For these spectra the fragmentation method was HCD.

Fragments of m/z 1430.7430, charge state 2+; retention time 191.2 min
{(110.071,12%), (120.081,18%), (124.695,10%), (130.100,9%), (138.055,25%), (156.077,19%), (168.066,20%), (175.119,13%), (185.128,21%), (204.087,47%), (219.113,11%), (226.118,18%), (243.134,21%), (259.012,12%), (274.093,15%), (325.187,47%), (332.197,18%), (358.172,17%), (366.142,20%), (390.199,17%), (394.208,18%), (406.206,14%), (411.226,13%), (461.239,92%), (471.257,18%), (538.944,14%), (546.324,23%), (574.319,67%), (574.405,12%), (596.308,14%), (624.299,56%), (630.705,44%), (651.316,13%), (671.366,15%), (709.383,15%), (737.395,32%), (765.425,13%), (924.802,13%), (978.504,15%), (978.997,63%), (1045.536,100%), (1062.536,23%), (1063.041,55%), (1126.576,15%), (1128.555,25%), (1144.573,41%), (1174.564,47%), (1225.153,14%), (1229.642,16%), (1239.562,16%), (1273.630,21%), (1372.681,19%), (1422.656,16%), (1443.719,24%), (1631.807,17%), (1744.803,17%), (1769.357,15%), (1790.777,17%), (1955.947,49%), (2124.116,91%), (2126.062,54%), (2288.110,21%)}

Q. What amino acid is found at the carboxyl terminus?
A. Histidine [H].

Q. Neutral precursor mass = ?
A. Result 2859.471 Da; calc: (m/z − 1.00728) × 2.

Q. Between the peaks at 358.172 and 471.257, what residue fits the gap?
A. A difference of 113.085 is observed; it matches leucine or isoleucine (L/I), residue mass 113.084.

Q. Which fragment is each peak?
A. y1+ +H (156.08), y3+ +TT (358.17), y4+ +L (471.26), y6+ +SI (671.37), y9+ +PYN (1045.54), y10+ +E (1174.56), y11+ +V (1273.63), y12+ +V (1372.68), y13+ +A (1443.72), y15+ +ST (1631.81), y18++ +PQV (978.50), y20+ +PA (2124.12), y20++ (1062.54), b2+ +LE (243.13), b3+ +F (390.20), b4+ +A (461.24), b5+ +I (574.32), b6+ +Y (737.40), b11+ (1229.64), a5+ (546.32), int AI (185.13), int FA (219.11), int PQ (226.12), int PQV (325.19), int FAI (332.20), int PAPQ (394.21), imm H (110.07), imm F (120.08), y20++ 13C (1063.04)

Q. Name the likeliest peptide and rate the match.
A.
- LEFAIYPAPQVSTAVVEPYNSILTTH	0.99

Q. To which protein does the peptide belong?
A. Tubulin alpha-8 chain (TUBA8, Q9NY65), residues 167 to 192; it is shared, with other genes numbering 3.

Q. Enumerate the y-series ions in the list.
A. y1, y3, y4, y6, y9, y10, y11, y12, y13, y15, y18 and y20.